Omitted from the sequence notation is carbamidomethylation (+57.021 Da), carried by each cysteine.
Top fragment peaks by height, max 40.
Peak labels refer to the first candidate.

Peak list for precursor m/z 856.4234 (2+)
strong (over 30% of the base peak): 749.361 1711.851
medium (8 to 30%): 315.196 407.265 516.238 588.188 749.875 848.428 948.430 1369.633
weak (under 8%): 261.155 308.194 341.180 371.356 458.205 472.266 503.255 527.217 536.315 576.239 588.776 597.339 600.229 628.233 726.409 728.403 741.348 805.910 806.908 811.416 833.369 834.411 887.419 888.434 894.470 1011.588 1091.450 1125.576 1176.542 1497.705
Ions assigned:
y3+: 407.265
y4+: 536.315
b10++: 588.776
y12++: 749.361
y13++: 805.910
b8+: 948.430
b10+: 1176.542
y11+: 1369.633
y12+: 1497.705
p+: 1711.851
Sequence: TLKEDTMEVEEFLK (highly likely, 90%)
Modified residues: none
Molecular formula: C75H122N16O27S
Error: -3.7 ppm
Cleavages seen: 6 of 13
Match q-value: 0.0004

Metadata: The sample comes from Homo sapiens. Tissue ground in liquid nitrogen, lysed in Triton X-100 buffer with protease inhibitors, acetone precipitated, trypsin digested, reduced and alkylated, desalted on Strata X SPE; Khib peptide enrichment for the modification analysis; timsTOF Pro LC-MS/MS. Digestion enzyme: trypsin. Data were collected on timsTOF Pro. These are deconvoluted peaks, so an ion of higher charge, the precursor included, can appear at its 1+ m/z.